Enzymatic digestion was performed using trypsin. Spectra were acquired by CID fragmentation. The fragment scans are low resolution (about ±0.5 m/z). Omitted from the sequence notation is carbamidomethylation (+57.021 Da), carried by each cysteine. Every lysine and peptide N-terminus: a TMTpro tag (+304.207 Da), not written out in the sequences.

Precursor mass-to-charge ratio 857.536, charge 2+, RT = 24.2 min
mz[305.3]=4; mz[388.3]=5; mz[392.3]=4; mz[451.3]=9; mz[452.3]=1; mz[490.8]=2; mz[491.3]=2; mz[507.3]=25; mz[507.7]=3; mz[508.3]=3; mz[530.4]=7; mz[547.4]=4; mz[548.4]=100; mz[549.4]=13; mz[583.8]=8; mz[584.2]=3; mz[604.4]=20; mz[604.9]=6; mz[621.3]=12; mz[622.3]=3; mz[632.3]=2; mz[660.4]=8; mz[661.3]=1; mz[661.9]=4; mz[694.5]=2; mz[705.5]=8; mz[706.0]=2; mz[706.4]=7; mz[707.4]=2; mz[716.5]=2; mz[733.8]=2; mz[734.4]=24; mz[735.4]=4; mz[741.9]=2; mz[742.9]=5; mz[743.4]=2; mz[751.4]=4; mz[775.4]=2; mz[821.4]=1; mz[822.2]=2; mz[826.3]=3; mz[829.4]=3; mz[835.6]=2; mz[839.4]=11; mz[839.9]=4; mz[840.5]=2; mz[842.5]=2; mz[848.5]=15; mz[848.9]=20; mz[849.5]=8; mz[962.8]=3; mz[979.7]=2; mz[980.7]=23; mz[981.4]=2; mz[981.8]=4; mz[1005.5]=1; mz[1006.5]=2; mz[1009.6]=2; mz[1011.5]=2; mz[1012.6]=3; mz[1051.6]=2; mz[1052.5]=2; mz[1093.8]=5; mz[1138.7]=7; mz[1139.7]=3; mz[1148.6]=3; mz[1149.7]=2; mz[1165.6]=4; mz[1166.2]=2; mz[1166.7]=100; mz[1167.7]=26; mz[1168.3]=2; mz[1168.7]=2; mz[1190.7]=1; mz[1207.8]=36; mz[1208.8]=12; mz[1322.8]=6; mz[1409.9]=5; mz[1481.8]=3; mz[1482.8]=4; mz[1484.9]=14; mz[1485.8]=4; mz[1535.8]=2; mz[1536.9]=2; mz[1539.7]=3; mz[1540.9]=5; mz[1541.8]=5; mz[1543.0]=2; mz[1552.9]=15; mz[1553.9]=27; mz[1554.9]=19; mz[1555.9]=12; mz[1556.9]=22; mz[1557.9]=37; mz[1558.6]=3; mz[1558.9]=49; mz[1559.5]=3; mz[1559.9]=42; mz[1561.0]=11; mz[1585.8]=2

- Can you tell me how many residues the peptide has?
  It has 7 residues.

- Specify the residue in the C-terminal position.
  K, lysine.

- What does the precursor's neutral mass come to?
  Evaluating 2 × (m/z − 1.00728) gives 1713.057 Da.

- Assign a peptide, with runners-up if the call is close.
  #1 SDNIKPK: 99%

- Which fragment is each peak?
  1166.7 b5, 548.4 y2, 1207.8 y5, 1167.7 b5 isotope, 507.3 b2, 734.4 b4, 980.7 y3, 604.4 y5++ or b3-NH3, 848.5 prec-H2O++, 549.4 y2 isotope, 621.3 b3, 1208.8 y5 isotope, 451.3 y1, 583.8 b5++, 1138.7 a5, 530.4 y2-H2O, 1322.8 y6, 1093.8 y4, 547.4 y4++, 735.4 b4 isotope, 392.3 b1, 622.3 b3 isotope, 1148.6 b5-H2O, 962.8 y3-H2O, 716.5 b4-H2O, 452.3 y1 isotope